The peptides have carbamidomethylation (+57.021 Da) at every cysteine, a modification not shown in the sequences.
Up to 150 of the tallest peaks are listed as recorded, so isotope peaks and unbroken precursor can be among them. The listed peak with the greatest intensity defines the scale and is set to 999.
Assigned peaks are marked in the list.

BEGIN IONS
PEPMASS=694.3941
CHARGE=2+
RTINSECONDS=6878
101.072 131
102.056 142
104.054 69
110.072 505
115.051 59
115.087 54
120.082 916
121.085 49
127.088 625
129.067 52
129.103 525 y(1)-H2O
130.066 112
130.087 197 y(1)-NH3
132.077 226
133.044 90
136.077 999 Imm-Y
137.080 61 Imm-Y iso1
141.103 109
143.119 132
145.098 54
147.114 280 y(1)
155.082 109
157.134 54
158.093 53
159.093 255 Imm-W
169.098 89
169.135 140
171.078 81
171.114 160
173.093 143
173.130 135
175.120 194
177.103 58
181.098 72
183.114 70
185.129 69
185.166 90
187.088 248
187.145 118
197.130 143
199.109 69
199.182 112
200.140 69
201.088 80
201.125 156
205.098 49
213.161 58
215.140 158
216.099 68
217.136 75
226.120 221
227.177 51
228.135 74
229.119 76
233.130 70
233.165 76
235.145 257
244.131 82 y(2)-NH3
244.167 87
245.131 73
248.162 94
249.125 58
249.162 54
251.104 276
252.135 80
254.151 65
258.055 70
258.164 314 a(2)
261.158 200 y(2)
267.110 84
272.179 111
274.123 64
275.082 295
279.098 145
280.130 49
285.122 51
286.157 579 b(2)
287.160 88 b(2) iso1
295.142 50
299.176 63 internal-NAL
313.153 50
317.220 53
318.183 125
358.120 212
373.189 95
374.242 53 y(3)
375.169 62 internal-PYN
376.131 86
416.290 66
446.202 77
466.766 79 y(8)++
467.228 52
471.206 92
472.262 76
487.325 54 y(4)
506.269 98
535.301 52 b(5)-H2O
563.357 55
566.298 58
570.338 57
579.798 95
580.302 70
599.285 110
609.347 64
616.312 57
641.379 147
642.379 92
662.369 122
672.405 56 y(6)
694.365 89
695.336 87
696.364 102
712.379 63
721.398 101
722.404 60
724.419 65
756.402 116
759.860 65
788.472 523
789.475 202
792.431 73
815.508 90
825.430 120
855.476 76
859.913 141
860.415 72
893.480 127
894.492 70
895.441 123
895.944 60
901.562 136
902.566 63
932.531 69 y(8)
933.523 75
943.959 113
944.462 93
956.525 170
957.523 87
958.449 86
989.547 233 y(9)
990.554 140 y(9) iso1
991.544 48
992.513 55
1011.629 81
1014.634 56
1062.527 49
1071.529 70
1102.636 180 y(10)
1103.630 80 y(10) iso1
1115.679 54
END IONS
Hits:
1) VWLGPYNALINK: 90%
Modified residues: none; Precursor mass error: +5.5 ppm; Explained intensity: 25%; Backbone bonds with an ion: 8 of 11; Order not shown by the fragments: V1-W2, P5-Y6, N7-A8
Probable co-eluting peptide: NCTIIPQFVGLK (2+), giving b(2) 275.08, y(3) 317.22, b(3) 376.13, y(4) 416.29, y(5) 563.36, y(7) 788.47, y(8) 901.56

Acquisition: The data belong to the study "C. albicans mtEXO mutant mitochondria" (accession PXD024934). Sample species: Candida albicans. Recorded for this sample: material: isolated mitochondria; extract: FASP trypsin digest. Protein digestion was performed with trypsin. Instrument and fragmentation method: LTQ Orbitrap Elite, HCD.